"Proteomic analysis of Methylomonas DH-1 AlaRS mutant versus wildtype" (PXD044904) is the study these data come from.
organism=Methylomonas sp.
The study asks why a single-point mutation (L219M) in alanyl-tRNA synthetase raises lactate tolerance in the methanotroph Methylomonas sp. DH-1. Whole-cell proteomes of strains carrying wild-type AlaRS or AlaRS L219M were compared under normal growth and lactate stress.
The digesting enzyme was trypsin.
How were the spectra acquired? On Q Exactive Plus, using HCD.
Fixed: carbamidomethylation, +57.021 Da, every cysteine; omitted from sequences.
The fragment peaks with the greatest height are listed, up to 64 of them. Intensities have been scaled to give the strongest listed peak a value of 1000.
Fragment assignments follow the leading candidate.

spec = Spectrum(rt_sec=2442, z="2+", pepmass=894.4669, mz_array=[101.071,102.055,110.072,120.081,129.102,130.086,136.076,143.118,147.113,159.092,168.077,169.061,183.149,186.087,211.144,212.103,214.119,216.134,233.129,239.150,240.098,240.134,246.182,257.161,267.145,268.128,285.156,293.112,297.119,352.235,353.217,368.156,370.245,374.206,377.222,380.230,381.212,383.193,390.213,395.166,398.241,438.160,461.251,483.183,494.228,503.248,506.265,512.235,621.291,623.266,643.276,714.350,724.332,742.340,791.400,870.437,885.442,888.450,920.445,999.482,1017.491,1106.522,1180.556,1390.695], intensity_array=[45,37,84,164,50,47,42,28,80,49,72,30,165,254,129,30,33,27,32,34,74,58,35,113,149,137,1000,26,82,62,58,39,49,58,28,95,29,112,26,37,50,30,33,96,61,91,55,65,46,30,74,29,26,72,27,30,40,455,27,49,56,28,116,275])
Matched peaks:
101.071 a1
102.055 imm(E)
129.102 y1-H2O
130.086 y1-NH3
136.076 imm(Y)
147.113 y1
168.077 b2-H2O
169.061 b2-NH3
183.149 internal IP-CO
186.087 b2
211.144 internal IP
246.182 y2
257.161 a3
267.145 b3-H2O
268.128 b3-NH3
285.156 b3
293.112 internal YE
370.245 a4
374.206 internal PIY
377.222 y3
380.230 b4-H2O
381.212 b4-NH3
383.193 internal PGLD
398.241 b4
503.248 internal PIYE
506.265 y4
512.235 internal PGLDE
621.291 y5
643.276 internal PGLDEM
791.400 y7
870.437 y8-H2O
888.450 y8
999.482 y9-H2O
1017.491 y9
1180.556 y10
1390.695 y12
Peptide matches: {"QGVIPIYEPGLDEMVK": "99%"}
Modifications: none
Chemical formula: C81H130N18O25S
Error: +1.0 ppm